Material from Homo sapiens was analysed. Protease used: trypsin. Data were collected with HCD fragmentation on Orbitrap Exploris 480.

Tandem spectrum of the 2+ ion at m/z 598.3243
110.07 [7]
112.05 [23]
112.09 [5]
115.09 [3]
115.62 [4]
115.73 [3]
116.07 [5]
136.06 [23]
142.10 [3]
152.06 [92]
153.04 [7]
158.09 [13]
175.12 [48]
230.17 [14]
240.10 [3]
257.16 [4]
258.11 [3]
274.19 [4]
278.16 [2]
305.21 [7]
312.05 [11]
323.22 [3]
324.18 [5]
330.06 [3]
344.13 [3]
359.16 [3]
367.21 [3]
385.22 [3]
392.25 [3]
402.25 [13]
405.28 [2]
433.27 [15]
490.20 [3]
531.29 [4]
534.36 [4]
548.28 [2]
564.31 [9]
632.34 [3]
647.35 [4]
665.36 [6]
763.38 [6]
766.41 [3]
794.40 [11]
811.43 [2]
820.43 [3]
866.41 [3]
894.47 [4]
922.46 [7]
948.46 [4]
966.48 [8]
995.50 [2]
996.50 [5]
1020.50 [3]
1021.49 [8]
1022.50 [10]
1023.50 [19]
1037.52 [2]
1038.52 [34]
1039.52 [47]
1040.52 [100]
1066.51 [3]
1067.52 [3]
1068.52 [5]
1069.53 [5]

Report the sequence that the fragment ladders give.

Charge 2+ and m/z 598.3243 put the neutral mass of the precursor at 1194.634 Da.

Beginning at water plus a proton (19.018), read the y ions from the C-terminus:
y1 175.12: +156.10 = R
y2 274.19: +99.07 = V
y3 402.25: +128.06 = Q
y4 531.29: +129.04 = E
y5 632.34: +101.05 = T
y6 763.38: +131.04 = M
Going from the last y ion to the whole peptide (MH+): 432.26 = Q with the terminal +304.21

With a proton (1.007) as the starting point, the b ladder from the N-terminus reads:
b1 433.27: +432.26 = Q with the terminal +304.21
b2 564.31: +131.04 = M
b3 665.36: +101.05 = T
b4 794.40: +129.04 = E
b5 922.46: +128.06 = Q
Remaining mass between the last b ion and MH+ - H2O: 255.17 = a gap, perhaps R + V

The spectrum is assigned to [TMTpro]-QMTEQVR, calculated mass 1194.635 Da.

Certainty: 99%
Assigned peaks: y1 = 175.12, y2 = 274.19, y3 = 402.25, y4 = 531.29, y5 = 632.34, y6 = 763.38, b1 = 433.27, b2 = 564.31, b3 = 665.36, b4 = 794.40, b5 = 922.46, y1-NH3 = 158.09, y2-NH3 = 257.16, y3-NH3 = 385.22, b3-H2O = 647.35, a1 = 405.28, a4 = 766.41, internal TEQ = 359.16, internal MTEQ = 490.20, imm R-NH3 = 112.09, intact tag = 305.21